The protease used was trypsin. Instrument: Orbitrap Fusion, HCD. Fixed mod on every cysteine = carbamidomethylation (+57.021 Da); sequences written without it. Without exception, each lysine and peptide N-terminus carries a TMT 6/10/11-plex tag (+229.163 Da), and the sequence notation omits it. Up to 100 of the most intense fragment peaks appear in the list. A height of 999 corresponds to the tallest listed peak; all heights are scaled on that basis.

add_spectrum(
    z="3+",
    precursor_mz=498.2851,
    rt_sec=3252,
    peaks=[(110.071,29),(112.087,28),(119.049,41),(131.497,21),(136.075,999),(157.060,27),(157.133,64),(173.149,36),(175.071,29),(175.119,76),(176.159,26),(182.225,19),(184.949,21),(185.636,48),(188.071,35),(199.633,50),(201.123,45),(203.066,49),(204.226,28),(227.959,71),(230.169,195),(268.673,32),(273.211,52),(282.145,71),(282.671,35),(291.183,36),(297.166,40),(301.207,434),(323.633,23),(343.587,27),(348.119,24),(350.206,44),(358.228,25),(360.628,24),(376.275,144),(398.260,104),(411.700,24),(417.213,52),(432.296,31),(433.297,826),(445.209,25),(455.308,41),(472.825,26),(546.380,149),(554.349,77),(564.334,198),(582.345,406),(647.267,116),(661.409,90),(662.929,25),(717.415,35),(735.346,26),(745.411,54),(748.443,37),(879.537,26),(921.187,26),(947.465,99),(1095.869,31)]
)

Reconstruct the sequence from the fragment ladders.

Converting the precursor at m/z 498.2851 (3+) to neutral mass gives 1491.833 Da.

y-ion ladder, read starting at the C-terminus, from H2O plus a proton (19.018):
y1 376.275: +357.257 = K(+229.16)
y2 433.297: +57.022 = G
y3 546.380: +113.083 = L/I
y4 661.409: +115.029 = D
y5 748.443: +87.034 = S
Step from the final y ion to the whole peptide (MH+): 744.40 = a gap of unknown composition

b ions, from the N-terminus, starting at a proton (1.007):
b1 301.207: +300.200 = A with the terminal +229.16
b2 398.260: +97.053 = P
b4 582.345: +184.085 = a gap that may be P + S (this step gives no order)
b5 745.411: +163.066 = Y
b7 947.465: +202.054 = a gap that may be D + S (this step gives no order)
Step from the final b ion to the whole peptide (MH+ - H2O): 527.37 = a gap of unknown composition

Together the steps give AP[184.085]YSDLGK, with each open stretch written as its mass. Leu and Ile weigh the same, so both are written L.

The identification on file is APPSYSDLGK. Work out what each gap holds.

184.085: PS, 184.085 by calculation
Its calculated mass is 1491.834 Da, and the precursor gives 1491.833.

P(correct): 99%
Peak annotations:
136.075  Imm-Y
433.297  y2
301.207  b1
582.345  b4
564.334  b4-H2O
230.169  whole tag
546.380  y3
376.275  y1
647.267  internal PPSYSD
398.260  b2
947.465  b7
661.409  y4
554.349  a4
282.145  internal PPS
745.411  b5
273.211  a1
203.066  internal SD
748.443  y5
717.415  a5
175.071  internal SD-CO
445.209  internal PPSY